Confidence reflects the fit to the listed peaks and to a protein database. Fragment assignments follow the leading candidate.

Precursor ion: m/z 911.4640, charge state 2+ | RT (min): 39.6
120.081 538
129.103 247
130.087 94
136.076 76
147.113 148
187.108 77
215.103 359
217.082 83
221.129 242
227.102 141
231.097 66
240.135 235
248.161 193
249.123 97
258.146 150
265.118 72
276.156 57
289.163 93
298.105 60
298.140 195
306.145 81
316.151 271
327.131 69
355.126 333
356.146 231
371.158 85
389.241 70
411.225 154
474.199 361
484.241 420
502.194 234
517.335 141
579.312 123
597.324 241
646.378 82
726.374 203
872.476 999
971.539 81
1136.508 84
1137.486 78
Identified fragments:
mz,ion
120.081,immonium F
129.103,y1-H2O
130.087,y1-NH3
147.113,y1
187.108,a2
215.103,b2
217.082,DT internal
221.129,TF-CO internal
227.102,PE internal
231.097,TE internal
249.123,TF internal
258.146,y2-H2O
276.156,y2
298.140,b3-H2O
306.145,TFG internal
316.151,b3
356.146,PEE internal
389.241,y3
484.241,PEEK internal
517.335,y4
597.324,PEEKI internal
646.378,y5
872.476,y7
971.539,y8
Peptide matches:
  VDTFGTETVPEEKIEK [99%]
Error: +5.0 ppm
Protein: S-adenosylmethionine synthase (metK, A0A0B7GQP7)
Protein positions: 320-335
Measured neutral mass: 1820.913 Da

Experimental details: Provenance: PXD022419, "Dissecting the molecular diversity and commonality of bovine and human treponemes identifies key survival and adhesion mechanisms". Experimental condition: material: cell pellet. The digesting enzyme was trypsin. For these measurements the instrument was Q Exactive.